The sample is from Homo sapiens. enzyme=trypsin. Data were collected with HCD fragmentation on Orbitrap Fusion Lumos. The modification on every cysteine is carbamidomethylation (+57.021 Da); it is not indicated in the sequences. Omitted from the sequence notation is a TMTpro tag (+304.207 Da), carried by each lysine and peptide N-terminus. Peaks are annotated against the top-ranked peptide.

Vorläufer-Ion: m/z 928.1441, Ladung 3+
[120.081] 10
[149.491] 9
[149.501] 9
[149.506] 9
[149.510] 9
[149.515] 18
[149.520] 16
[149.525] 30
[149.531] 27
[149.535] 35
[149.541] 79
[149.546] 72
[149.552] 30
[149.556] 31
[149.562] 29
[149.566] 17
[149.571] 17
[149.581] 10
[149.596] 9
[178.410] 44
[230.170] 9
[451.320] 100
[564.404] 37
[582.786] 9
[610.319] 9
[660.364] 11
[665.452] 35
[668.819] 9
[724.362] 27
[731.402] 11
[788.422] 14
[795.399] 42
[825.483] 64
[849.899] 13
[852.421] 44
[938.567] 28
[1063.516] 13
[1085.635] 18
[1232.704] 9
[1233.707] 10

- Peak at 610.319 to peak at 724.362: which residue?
  Peak-to-peak difference 114.043; matches asparagine (N), residue mass 114.043.

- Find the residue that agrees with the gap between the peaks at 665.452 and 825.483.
  Gap: 160.031 | Match: cysteine (C) with carbamidomethylation | Residue mass: 160.031

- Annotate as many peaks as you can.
  - 120.081: imm F
- 451.320: y1
- 564.404: y2
- 610.319: b3
- 660.364: b4-CH4SO
- 665.452: y3
- 724.362: b4
- 731.402: b5-CH4SO
- 788.422: b6-CH4SO
- 795.399: b5
- 825.483: y4
- 852.421: b6
- 938.567: y5
- 1063.516: b8
- 1085.635: y6
- 1232.704: y7
- 1233.707: y7 isotope

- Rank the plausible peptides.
  - SM(ox)ANAGPNTNGSQFFICTIK (99%)

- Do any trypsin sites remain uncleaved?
  Zero.